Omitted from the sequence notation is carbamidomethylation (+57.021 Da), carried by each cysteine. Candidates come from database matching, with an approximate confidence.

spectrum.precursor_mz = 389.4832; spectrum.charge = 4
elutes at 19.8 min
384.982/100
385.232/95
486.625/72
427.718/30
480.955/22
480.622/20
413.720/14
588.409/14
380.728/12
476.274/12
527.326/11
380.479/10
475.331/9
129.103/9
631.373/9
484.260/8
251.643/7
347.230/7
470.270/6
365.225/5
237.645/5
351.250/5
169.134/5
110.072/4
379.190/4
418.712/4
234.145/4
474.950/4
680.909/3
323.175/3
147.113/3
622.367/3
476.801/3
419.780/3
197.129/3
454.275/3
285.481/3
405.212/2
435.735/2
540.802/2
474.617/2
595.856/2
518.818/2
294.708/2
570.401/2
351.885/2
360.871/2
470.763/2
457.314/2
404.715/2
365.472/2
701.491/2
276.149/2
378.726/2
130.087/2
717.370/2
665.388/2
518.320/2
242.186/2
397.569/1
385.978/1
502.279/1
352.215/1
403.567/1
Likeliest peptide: PPVAHTNHILKLSK
Posterior probability: 99%
Mods: none
Molecular formula: C71H119N21O18
Theoretical neutral mass: 1553.9042 Da
Mass error: -0.3 ppm
Bonds covered: 13 of 13
Observed mass: 1553.904 Da
Matched peaks: precursor-H2O 4+ (384.98), precursor-NH3 4+ (385.23), y13 3+ (486.63), b8 2+ (427.72), y5 (588.41), y9 2+ (527.33), y1-H2O (129.10), y11 2+ (631.37), b9 2+ (484.26), b5 2+ (251.64), y3 (347.23), b13 3+ (470.27), y6 2+ (351.25), int. PV-CO (169.13), imm(H) (110.07), b8-H2O 2+ (418.71), y2 (234.15), y12 2+ (680.91), b9 3+ (323.18), y1 (147.11), y11-H2O 2+ (622.37), y8 2+ (476.80), y7 2+ (419.78), int. PV (197.13), y12 3+ (454.28), b8 3+ (285.48), b10 2+ (540.80), y10 2+ (595.86), y9-NH3 2+ (518.82), y5 2+ (294.71), y5-H2O (570.40), y9 3+ (351.89), b10 3+ (360.87), y4-H2O (457.31), y6 (701.49), y1-NH3 (130.09), b7 (717.37), y9-H2O 2+ (518.32), int. LK (242.19), y10 3+ (397.57), b5 (502.28), b11 3+ (403.57)

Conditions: The sample: run type: standard. Fragmentation | HCD. Origin: chemical peptide synthesis.